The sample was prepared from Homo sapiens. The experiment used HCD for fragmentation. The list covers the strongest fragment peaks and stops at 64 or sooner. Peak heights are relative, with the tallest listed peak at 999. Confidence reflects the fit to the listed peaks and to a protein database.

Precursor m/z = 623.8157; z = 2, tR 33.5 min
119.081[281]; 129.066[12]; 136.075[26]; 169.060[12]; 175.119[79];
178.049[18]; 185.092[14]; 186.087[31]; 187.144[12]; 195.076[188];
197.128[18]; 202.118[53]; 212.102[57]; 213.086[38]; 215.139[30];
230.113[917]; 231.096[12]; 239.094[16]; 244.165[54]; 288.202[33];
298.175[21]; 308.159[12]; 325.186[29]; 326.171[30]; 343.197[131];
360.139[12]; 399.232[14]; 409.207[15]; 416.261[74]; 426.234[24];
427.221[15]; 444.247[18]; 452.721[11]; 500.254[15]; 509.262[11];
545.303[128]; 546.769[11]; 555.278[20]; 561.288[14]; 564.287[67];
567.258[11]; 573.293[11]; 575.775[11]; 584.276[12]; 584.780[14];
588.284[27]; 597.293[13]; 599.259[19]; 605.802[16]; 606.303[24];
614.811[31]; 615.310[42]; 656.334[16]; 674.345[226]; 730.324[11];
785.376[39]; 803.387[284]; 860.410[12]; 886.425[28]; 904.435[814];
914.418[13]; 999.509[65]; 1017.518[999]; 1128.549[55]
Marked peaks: [(175.119, "y1"), (288.202, "y2"), (416.261, "y3"), (545.303, "y4"), (674.345, "y5"), (803.387, "y6"), (904.435, "y7"), (452.721, "y7++"), (1017.518, "y8"), (509.262, "y8++"), (230.113, "b2"), (343.197, "b3"), (444.247, "b4"), (399.232, "y3-NH3"), (656.334, "y5-H2O"), (785.376, "y6-H2O"), (886.425, "y7-H2O"), (999.509, "y8-H2O"), (500.254, "y8-H2O++"), (1128.549, "y9-NH3"), (564.287, "y9-H2O++"), (212.102, "b2-H2O"), (213.086, "b2-NH3"), (325.186, "b3-H2O"), (326.171, "b3-NH3"), (426.234, "b4-H2O"), (427.221, "b4-NH3"), (555.278, "b5-H2O"), (202.118, "a2"), (614.811, "p-H2O++"), (187.144, "internal LT-CO"), (197.128, "internal LT-H2O"), (215.139, "internal LT"), (231.096, "internal TE"), (360.139, "internal TEE"), (615.310, "p-H2O++ isotope")]
Candidates, best first: {"TQLTEEEQIR": 0.99}
PTMs: none | Chemical formula: C51H87N15O21 | Precursor error: -2.6 ppm | Bond coverage: 8 of 9 | Protein: RING finger protein 11 (RNF11, Q9Y3C5) | Order taken from the database: T1-Q2